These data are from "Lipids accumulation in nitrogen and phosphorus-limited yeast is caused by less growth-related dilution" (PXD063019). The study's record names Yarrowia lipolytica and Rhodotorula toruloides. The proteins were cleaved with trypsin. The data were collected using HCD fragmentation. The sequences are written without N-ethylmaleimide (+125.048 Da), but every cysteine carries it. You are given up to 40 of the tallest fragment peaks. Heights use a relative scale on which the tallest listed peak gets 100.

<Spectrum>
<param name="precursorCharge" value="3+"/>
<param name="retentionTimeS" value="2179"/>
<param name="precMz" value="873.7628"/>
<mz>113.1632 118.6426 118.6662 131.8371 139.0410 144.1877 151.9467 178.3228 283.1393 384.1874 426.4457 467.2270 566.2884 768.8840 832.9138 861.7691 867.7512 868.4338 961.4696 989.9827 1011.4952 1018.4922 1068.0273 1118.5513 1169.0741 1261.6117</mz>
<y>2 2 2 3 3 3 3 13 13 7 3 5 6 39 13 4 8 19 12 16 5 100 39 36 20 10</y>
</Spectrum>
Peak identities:
1018.4922	y22²⁺
1068.0273	y23²⁺
768.8840	y17²⁺
1118.5513	y24²⁺
1169.0741	y25²⁺
868.4338	y19²⁺
989.9827	y21²⁺
832.9138	y18²⁺
283.1393	b3
961.4696	y20²⁺
1261.6117	y27²⁺
867.7512	p-H2O³⁺
384.1874	b4
566.2884	b6-H2O
467.2270	b5-H2O
1011.4952	y11
Proposed peptides: {"PGQTTVGGWAQPGGSARPGGSAQPANGR": 0.90}
Monoisotopic mass: 2618.2698 Da
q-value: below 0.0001